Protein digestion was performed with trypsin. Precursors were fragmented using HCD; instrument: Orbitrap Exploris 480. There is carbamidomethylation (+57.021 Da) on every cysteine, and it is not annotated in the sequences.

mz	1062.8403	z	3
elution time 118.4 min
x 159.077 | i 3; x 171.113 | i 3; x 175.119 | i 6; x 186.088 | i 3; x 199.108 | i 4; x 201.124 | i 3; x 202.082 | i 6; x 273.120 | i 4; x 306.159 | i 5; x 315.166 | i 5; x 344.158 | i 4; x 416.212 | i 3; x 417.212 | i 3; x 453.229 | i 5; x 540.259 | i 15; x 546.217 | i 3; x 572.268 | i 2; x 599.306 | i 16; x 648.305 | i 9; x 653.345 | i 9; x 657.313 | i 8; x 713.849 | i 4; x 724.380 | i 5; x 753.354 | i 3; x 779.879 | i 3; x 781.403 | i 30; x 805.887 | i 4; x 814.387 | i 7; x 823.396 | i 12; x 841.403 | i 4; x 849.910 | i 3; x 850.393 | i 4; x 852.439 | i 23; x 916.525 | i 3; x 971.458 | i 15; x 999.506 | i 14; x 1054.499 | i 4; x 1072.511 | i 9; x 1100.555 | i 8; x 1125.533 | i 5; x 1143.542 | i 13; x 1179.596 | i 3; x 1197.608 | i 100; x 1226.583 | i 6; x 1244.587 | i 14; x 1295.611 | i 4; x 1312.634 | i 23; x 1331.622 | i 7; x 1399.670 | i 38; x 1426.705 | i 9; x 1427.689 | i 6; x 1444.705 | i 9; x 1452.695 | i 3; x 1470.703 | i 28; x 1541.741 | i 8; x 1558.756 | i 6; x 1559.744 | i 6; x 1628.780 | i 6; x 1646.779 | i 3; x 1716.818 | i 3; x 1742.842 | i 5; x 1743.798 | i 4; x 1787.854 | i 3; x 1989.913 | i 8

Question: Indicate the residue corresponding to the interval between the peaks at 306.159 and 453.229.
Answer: The gap amounts to 147.070; the matching residue is phenylalanine (F) at residue mass 147.068.

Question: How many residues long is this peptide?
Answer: Residue count: 31.

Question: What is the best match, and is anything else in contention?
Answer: ANTTIDHAFTATSLNSAASDPTFAGALSFMR
Estimated probability: 0.99

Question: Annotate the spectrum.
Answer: {"175.119": "y1", "306.159": "y2", "453.229": "y3", "540.259": "y4", "653.345": "y5", "724.380": "y6", "781.403": "y7", "852.439": "y8", "999.506": "y9", "1100.555": "y10", "1197.608": "y11", "599.306": "y11^2", "1312.634": "y12", "1399.670": "y13", "1470.703": "y14", "1541.741": "y15", "1628.780": "y16", "186.088": "b2", "753.354": "b7", "971.458": "b9", "1072.511": "b10", "1143.542": "b11", "572.268": "b11^2", "1244.587": "b12", "1331.622": "b13", "1444.705": "b14", "1558.756": "b15", "779.879": "b15^2", "823.396": "b16^2", "1716.818": "b17", "1787.854": "b18", "1989.913": "b20", "1179.596": "y11-H2O", "1295.611": "y12-NH3", "648.305": "y12-NH3^2", "1452.695": "y14-H2O", "805.887": "y16-H2O^2", "1054.499": "b10-H2O", "1125.533": "b11-H2O", "1226.583": "b12-H2O", "657.313": "b13-H2O^2", "1426.705": "b14-H2O", "1427.689": "b14-NH3", "713.849": "b14-H2O^2", "814.387": "b16-H2O^2", "849.910": "b17-H2O^2", "850.393": "b17-NH3^2", "159.077": "int. SA", "171.113": "int. PT-CO", "199.108": "int. PT", "201.124": "int. SL", "202.082": "int. NS", "273.120": "int. NSA", "315.166": "int. SLN", "344.158": "int. NSAA", "416.212": "int. TSLN", "417.212": "int. PTFA"}

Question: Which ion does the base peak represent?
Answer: Identity of m/z 1197.608: y11 - the last 11 residues (PTFAGALSFMR), charge 1+.

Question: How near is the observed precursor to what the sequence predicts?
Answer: Referenced to the computed m/z of 1062.8435, the error is -3.0 ppm.

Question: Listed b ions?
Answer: b2, b7, b9, b10, b11, b12, b13, b14, b15, b16, b17, b18 and b20.

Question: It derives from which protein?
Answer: Agmatinase (speB1, Q1MIP6, Rhizobium johnstonii), residues 12 to 42; the same sequence is also encoded elsewhere (other genes: 1).